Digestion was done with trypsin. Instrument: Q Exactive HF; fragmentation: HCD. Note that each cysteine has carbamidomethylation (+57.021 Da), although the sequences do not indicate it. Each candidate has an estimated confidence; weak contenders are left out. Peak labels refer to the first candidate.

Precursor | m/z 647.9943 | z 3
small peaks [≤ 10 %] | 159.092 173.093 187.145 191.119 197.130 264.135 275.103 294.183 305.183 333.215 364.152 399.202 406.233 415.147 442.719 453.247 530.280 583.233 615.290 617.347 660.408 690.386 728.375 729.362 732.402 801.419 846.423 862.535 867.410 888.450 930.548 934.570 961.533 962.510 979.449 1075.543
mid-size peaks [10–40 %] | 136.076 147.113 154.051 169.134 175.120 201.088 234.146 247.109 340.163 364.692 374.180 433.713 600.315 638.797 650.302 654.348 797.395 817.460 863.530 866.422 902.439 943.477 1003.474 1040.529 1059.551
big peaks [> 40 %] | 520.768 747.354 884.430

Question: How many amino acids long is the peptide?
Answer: Residues: 18.

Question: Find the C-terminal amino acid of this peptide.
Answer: Residue: lysine (K).

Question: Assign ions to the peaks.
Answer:
147.113	y1 +K
333.215	y3 +SV
650.302	y6 +SDD
747.354	y7 +P
374.180	y7++
846.423	y8 +V
943.477	y9 +P
1040.529	y10 +P
520.768	y10++
866.422	y16++
453.247	b4
600.315	b5 +F
728.375	b6 +Q
902.439	b8 +SS
797.395	b7-H2O
884.430	b8-H2O
169.134	int. PV-CO
197.130	int. PV
294.183	int. PPV
340.163	int. PNQ
415.147	int. PSDD
615.290	int. PNQFQ

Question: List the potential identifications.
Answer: IPNQFQSSPPVPSDDSVK (confidence 99%)

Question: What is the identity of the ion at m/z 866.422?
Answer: At m/z 866.422 the ion is y16++, which denotes the last 16 residues (NQFQSSPPVPSDDSVK), charge 2+.